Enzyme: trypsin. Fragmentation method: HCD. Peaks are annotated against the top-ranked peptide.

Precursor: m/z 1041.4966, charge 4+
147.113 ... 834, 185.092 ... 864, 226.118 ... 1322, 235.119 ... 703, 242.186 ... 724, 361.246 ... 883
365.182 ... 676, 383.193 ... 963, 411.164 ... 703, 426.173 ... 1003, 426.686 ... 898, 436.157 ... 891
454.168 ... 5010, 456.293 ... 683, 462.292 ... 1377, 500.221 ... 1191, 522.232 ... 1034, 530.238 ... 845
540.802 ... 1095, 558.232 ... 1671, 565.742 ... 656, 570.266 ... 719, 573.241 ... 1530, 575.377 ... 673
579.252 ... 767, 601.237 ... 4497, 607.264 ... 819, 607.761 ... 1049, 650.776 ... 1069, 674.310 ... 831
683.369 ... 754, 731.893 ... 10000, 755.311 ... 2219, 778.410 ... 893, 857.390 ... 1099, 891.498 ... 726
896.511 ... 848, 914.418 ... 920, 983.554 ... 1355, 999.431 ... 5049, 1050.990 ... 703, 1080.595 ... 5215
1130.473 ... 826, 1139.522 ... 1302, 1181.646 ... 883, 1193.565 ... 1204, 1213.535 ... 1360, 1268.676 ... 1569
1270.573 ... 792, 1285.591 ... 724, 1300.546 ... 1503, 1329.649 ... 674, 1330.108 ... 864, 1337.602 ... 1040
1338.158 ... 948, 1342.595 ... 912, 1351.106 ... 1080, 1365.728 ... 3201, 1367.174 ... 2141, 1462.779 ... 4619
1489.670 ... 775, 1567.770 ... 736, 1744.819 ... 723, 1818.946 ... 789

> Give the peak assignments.
147.113 y1 | 185.092 int. PS | 226.118 int. PQ | 235.119 int. HP | 242.186 y2-H2O | 361.246 y3 | 383.193 int. PPST | 426.173 a4 | 426.686 b8 2+ | 436.157 b4-H2O | 454.168 b4 | 462.292 y4 | 500.221 b9 2+ | 522.232 int. PAESH | 540.802 y10 2+ | 565.742 b10 2+ | 573.241 a5 | 575.377 y5 | 601.237 b5 | 607.264 b11-H2O 2+ | 607.761 b11-H2O 2+ M+1 | 650.776 b12-H2O 2+ | 683.369 y13 2+ | 731.893 y14 2+ | 755.311 b7 | 857.390 b24 3+ | 896.511 y8 | 999.431 b9 | 1080.595 y10 | 1130.473 b10 | 1181.646 y11 | 1268.676 y12 | 1285.591 b24 2+ | 1300.546 b12-H2O | 1329.649 y25-NH3 2+ | 1338.158 y25 2+ | 1342.595 b25-NH3 2+ | 1351.106 b25 2+ | 1365.728 y13 | 1462.779 y14 | 1818.946 y17

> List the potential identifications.
[Carbamyl]-EGSHFPGPFMTSIGPAESHPHTPQMPPSTPSSSFLTTLK
How sure: 0.99
Alternatives: none

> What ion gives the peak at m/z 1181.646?
m/z 1181.646 is labelled y11, which refers to the last 11 residues (TPSSSFLTTLK), charge 1+.

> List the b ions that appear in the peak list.
b4, b5, b7, b8, b9, b10, b24 and b25.